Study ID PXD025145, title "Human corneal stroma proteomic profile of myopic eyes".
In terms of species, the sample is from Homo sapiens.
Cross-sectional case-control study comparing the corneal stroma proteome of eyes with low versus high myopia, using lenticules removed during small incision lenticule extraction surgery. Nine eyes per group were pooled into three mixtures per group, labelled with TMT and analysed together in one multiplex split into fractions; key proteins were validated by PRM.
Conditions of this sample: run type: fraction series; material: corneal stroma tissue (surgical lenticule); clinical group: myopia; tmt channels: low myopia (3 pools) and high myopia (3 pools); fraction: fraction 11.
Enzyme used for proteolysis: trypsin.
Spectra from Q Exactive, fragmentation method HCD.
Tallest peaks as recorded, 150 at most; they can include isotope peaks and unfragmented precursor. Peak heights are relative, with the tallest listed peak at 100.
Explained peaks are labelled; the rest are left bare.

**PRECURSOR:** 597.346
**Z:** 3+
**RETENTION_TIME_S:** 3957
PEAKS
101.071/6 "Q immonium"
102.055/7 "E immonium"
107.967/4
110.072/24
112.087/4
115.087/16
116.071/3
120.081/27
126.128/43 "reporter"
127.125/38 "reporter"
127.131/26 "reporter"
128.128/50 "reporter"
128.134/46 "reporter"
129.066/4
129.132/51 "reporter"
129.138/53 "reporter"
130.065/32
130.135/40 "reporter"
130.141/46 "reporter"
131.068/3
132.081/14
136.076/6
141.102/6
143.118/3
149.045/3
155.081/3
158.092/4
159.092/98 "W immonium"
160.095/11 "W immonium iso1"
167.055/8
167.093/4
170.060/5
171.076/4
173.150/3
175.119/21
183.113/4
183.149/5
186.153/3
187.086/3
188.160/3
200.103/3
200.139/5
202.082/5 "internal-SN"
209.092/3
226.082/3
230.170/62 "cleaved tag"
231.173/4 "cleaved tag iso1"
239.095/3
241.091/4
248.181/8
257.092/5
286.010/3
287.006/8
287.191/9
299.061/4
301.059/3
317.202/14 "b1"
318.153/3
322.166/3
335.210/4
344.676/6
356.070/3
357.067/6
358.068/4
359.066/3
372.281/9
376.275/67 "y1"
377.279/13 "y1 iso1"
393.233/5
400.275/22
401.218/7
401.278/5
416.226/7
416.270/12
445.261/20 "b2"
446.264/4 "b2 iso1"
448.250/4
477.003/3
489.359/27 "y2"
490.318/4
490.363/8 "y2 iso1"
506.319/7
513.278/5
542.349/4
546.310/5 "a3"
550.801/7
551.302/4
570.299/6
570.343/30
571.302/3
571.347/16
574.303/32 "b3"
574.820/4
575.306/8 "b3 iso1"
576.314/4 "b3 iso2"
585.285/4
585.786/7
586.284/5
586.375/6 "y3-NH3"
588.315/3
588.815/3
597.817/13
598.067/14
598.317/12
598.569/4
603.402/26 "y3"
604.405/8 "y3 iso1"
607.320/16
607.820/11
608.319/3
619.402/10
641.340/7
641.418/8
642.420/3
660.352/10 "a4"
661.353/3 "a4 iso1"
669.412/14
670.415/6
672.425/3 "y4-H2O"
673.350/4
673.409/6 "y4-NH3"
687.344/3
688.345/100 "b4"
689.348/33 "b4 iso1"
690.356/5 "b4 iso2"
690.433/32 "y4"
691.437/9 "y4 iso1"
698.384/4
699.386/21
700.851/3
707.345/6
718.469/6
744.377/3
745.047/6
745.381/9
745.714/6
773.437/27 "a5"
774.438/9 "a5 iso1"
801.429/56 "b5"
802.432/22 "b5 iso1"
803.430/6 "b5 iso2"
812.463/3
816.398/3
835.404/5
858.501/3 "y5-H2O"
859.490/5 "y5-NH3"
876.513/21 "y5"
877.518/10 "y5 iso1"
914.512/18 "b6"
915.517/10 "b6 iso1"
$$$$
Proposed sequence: (+229.16)-SQENIIWSNLK(+229.16)
Conf.: firm
Modifications: a TMT 6/10/11-plex tag on the N-terminus and a TMT 6/10/11-plex tag on K11; Elemental formula: C75[13C]8H134N18[15N]2O23; Theoretical neutral mass: 1789.0140 Da; Matched intensity: 63%; Bond coverage: 10 of 10; Taxon: Homo sapiens; Cleavage: one end was not made by the enzyme; Residues whose order the peaks leave open: none